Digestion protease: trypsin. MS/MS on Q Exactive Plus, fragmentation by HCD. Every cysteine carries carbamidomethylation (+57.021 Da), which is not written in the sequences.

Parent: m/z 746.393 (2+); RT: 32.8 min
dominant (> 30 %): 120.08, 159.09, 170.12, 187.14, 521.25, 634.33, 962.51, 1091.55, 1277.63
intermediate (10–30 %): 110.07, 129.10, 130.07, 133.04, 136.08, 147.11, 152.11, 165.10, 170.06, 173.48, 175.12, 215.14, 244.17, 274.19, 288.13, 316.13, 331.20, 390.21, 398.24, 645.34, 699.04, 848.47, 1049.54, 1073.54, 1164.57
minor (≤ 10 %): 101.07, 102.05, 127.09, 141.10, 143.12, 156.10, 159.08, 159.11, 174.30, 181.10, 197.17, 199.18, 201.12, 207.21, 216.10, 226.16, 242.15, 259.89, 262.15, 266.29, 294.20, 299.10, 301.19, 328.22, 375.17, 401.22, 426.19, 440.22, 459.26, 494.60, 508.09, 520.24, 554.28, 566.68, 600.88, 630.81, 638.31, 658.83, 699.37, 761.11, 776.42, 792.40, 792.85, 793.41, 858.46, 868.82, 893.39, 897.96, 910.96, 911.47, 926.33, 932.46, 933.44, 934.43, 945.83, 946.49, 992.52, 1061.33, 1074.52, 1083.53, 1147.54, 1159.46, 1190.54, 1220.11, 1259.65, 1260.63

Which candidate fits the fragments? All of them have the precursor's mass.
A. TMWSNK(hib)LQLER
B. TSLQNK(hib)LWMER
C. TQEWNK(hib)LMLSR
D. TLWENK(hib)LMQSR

TLWENK(hib)LMQSR, labeled D. Matched b and y ions stand at 2 for A, 1 for B, 2 for C and 11 for D.

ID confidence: 90%
Ions assigned: 159.09 -> W immonium | 187.14 -> a2 | 962.51 -> y7 | 1277.63 -> y9 | 1091.55 -> y8 | 634.33 -> y5 | 521.25 -> y4 | 848.47 -> y6 | 175.12 -> y1 | 215.14 -> b2 | 390.21 -> y3 | 1073.54 -> y8-H2O | 101.07 -> Q immonium | 262.15 -> y2 | 1074.52 -> y8-NH3 | 401.22 -> b3 | 102.05 -> E immonium